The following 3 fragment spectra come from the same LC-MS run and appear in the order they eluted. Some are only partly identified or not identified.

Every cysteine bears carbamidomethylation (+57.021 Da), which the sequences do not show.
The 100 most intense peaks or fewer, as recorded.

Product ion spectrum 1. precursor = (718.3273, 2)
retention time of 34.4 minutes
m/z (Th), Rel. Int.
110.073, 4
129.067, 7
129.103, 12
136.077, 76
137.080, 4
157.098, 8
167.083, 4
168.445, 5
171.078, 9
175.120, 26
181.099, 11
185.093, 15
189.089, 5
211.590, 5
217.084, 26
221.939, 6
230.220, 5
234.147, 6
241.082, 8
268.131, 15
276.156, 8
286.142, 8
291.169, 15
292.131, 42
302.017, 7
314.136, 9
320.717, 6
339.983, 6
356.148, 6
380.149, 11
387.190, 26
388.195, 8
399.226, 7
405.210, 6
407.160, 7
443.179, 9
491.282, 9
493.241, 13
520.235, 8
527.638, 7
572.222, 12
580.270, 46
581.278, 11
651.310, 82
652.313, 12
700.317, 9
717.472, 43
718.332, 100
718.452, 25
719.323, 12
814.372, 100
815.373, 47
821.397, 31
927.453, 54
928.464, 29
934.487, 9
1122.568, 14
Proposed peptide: TDYQ(deam)LYASGSSSR [favoured, 75%]; else TDYQLYASGSSSR with an M+1 precursor [outside chance, 20%]
Protein's organism: Homo sapiens | Precursor neutral mass: 1434.640 Da
Explained peaks under the best match: 814.372 [y(8)]; 651.310 [y(7)]; 136.077 [Imm-Y]; 927.453 [y(9)]; 815.373 [y(8) M+1]; 580.270 [y(6)]; 928.464 [y(9) M+1]; 175.120 [y(1)]; 217.084 [b(2)]; 493.241 [y(5)]; 652.313 [y(7) M+1]; 581.278 [y(6) M+1]; 380.149 [b(3)]; 520.235 [y(10)-NH3^2+]; 189.089 [a(2)]; 137.080 [Imm-Y M+1]

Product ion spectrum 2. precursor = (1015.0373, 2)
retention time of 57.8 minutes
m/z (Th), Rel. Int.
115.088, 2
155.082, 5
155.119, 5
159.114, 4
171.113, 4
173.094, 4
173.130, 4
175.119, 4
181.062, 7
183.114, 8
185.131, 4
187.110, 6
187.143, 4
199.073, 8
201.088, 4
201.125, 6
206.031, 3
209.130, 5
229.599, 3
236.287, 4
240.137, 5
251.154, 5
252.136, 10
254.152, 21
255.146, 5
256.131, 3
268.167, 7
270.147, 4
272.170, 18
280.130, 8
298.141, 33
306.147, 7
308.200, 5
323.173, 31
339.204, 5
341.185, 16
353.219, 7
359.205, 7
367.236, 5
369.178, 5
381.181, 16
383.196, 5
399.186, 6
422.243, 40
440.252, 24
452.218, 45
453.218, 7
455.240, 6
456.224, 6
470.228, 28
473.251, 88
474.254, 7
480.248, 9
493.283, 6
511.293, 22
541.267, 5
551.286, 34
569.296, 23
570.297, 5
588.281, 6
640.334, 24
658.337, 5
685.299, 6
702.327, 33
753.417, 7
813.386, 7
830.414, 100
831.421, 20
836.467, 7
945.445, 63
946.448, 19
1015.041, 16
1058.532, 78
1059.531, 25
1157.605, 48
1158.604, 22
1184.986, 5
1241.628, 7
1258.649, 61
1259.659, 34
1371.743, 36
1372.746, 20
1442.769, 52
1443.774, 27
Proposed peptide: ESVATVALTVLDKNDNSPR [secure, 99%]
Calculated monoisotopic mass: 2028.0487 Da | Share of listed intensity explained: 71% | Cleavages seen: 13 of 18 | Protein's organism: Homo sapiens | Precursor neutral mass: 2028.060 Da
Explained peaks: 830.414 [y(7)]; 473.251 [y(4)]; 1058.532 [y(9)]; 945.445 [y(8)]; 1258.649 [y(11)]; 1442.769 [y(13)]; 1157.605 [y(10)]; 1371.743 [y(12)]; 1259.659 [y(11) M+1]; 702.327 [y(6)]; 298.141 [b(3)-H2O]; 470.228 [b(5)-H2O]; 1443.774 [y(13) M+1]; 1059.531 [y(9) M+1]; 640.334 [b(7)-H2O]; 569.296 [b(6)-H2O]; 1158.604 [y(10) M+1]; 831.421 [y(7) M+1]; 1372.746 [y(12) M+1]; 946.448 [y(8) M+1]; 272.170 [y(2)]; 1015.041 [p^2+]; 199.073 [b(2)-H2O]; 183.114 [int. TV-H2O]; 1241.628 [y(11)-NH3]; 474.254 [y(4) M+1]; 359.205 [y(3)]; 753.417 [b(8)-H2O]; 813.386 [y(7)-NH3]; 201.125 [int. TV]; 685.299 [y(6)-NH3]; 455.240 [y(4)-H2O]; 187.110 [int. SV]; 588.281 [y(5)]; 456.224 [y(4)-NH3]; 255.146 [y(2)-NH3]; 570.297 [b(6)-H2O M+1]; 658.337 [b(7)]; 369.178 [b(4)-H2O]; 155.082 [int. AT-H2O]; 159.114 [int. SV-CO]; 175.119 [y(1)]; 173.130 [int. TV-CO]; 173.094 [int. AT]; 185.131 [int. AL]; 171.113 [int. VA]

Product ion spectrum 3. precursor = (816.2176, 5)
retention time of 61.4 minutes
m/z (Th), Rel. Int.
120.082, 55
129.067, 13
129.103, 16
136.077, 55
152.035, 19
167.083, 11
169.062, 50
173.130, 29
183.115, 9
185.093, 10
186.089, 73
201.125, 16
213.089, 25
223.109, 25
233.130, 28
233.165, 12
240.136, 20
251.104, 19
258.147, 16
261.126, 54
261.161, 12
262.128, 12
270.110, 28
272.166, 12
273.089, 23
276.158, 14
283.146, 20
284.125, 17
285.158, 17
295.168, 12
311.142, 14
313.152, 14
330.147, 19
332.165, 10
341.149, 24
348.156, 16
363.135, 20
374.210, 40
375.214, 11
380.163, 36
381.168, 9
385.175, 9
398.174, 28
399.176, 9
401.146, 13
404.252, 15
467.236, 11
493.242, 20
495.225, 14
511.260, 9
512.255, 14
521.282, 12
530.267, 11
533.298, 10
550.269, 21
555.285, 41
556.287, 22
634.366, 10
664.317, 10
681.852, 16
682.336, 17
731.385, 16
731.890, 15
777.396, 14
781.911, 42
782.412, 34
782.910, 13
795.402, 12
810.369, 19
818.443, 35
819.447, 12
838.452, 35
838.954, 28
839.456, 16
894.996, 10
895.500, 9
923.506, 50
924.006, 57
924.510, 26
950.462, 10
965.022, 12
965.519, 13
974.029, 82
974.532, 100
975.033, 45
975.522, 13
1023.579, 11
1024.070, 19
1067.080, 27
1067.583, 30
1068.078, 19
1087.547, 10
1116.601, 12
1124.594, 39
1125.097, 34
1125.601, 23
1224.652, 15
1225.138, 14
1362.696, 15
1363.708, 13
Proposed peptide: GQVSYFLGPDAPSYFSLDSVTGILTVSTQLDREEKEK [secure, 99%]
Calculated monoisotopic mass: 4076.0266 Da | Share of listed intensity explained: 74% | Cleavages seen: 18 of 36 | Protein's organism: Homo sapiens | Precursor neutral mass: 4076.052 Da
Explained peaks: 974.532 [y(17)^2+ M+1]; 974.029 [y(17)^2+]; 186.089 [b(2)]; 924.006 [y(16)^2+ M+1]; 120.082 [Imm-F]; 136.077 [Imm-Y]; 923.506 [y(16)^2+]; 169.062 [b(2)-NH3]; 975.033 [y(17)^2+ M+2]; 781.911 [y(13)^2+]; 1124.594 [y(20)^2+]; 380.163 [int. SYF-H2O]; 818.443 [y(6)]; 838.452 [y(14)^2+]; 1125.097 [y(20)^2+ M+1]; 782.412 [y(13)^2+ M+1]; 1067.583 [y(19)^2+ M+1]; 173.130 [int. SL-CO]; 398.174 [int. SYF]; 838.954 [y(14)^2+ M+1]; 270.110 [int. GPD]; 1067.080 [y(19)^2+]; 924.510 [y(16)^2+ M+2]; 213.089 [int. PD]; 223.109 [int. SY-CO]; 341.149 [int. GPDA]; 1125.601 [y(20)^2+ M+2]; 283.146 [int. YF-CO]; 251.104 [int. SY]; 1068.078 [y(19)^2+ M+2]; 330.147 [int. PSY-H2O]; 284.125 [int. PDA]; 285.158 [b(3)]; 839.456 [y(14)^2+ M+2]; 731.385 [y(12)^2+]; 681.852 [y(11)^2+]; 258.147 [y(2)-H2O]; 348.156 [int. PSY]; 129.103 [y(1)-H2O]; 201.125 [int. SL]; 1362.696 [y(11)]; 731.890 [y(12)^2+ M+1]; 404.252 [y(3)]; 1224.652 [y(22)^2+]; 276.158 [y(2)]; 495.225 [int. PSYF]; 311.142 [int. YF]; 777.396 [b(7)-H2O]; 1363.708 [y(11) M+1]; 965.519 [y(17)-H2O^2+ M+1]; 782.910 [y(13)^2+ M+2]; 233.165 [int. FL-CO]; 795.402 [b(7)]; 261.161 [int. FL]; 819.447 [y(6) M+1]; 965.022 [y(17)-H2O^2+]; 467.236 [y(7)^2+]; 167.083 [int. PS-H2O]; 185.093 [int. PS]; 533.298 [y(4)]; 664.317 [b(6)-H2O]; 894.996 [y(15)^2+]; 183.115 [int. SL-H2O]; 511.260 [int. SYFL]; 381.168 [int. SYF-H2O M+1]; 895.500 [y(15)^2+ M+1]; 399.176 [int. SYF M+1]

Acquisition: organism=Homo sapiens. The peptides result from digestion with trypsin. Dissociation method: HCD.